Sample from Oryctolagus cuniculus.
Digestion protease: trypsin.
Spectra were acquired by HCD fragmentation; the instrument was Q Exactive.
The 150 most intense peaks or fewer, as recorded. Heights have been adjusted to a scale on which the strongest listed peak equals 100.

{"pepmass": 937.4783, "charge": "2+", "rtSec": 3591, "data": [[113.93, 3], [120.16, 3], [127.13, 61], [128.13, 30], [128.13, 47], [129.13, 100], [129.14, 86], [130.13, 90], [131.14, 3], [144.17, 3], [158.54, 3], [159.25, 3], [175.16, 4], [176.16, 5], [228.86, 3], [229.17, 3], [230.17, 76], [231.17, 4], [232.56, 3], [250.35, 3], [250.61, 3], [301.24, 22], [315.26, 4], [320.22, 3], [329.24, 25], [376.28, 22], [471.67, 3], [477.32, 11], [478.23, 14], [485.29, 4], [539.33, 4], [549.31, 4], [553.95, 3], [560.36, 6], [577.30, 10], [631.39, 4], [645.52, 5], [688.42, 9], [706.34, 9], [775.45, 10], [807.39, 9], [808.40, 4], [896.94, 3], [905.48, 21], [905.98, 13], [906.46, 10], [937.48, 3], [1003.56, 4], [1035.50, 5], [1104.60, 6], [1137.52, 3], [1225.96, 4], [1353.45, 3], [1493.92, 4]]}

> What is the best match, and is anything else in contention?
(+229.16)-VC(+45.99)VETVESGAM(+15.99)TK(+229.16)
ID confidence: near certain
Runners-up: -

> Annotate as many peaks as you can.
127.13,reporter ion
128.13,reporter ion
128.13,reporter ion
129.13,reporter ion
129.14,reporter ion
130.13,reporter ion
131.14,reporter ion
230.17,tag ion
231.17,tag ion isotope
301.24,a1
329.24,b1
376.28,y1
477.32,y2
478.23,b2
549.31,a3
560.36,y3-CH4SO
577.30,b3
631.39,y4-CH4SO
688.42,y5-CH4SO
706.34,b4
775.45,y6-CH4SO
807.39,b5
808.40,b5 isotope
905.48,p-CH4SO^2+
905.98,p-CH4SO^2+ isotope
906.46,b6
937.48,p^2+
1003.56,y8-CH4SO
1035.50,b7

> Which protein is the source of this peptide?
Isocitrate dehydrogenase [NADP] (IDH2, A0A5F9DQ55), residues 419 to 431.

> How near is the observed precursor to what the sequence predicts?
With a calculated m/z of 937.4773, the error comes to +1.0 ppm.

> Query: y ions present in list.
y1 and y2.